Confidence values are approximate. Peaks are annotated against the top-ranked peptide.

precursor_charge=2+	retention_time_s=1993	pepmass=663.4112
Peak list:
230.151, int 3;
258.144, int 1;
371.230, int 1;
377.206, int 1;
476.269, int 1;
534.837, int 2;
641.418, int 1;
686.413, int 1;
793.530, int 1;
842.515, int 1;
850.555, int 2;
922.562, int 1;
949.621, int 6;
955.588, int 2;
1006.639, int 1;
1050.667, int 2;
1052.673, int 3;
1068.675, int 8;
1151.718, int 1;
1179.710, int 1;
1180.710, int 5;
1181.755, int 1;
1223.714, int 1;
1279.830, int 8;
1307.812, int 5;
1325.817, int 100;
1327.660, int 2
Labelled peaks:
- 1325.817: p
- 1068.675: y9
- 949.621: b8
- 230.151: a2
- 955.588: y8
- 1050.667: b9
- 850.555: b7
- 534.837: y9++
- 258.144: b2
- 377.206: y3
- 371.230: b3
- 1151.718: a10
- 476.269: y4
- 1181.755: y10
- 686.413: y6
- 842.515: y7
- 1179.710: b10
Proposed peptide: (cam)-SIIIRPIVTEK (very likely)
Formula: C60H108N16O17
Monoisotopic mass: 1324.8078 Da
Intensity explained: 83%
Organism: Flavobacterium johnsoniae

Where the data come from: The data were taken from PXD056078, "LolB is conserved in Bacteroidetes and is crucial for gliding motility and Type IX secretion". Taxonomy: Flavobacterium johnsoniae. The digesting enzyme was trypsin. Instrument: timsTOF Pro.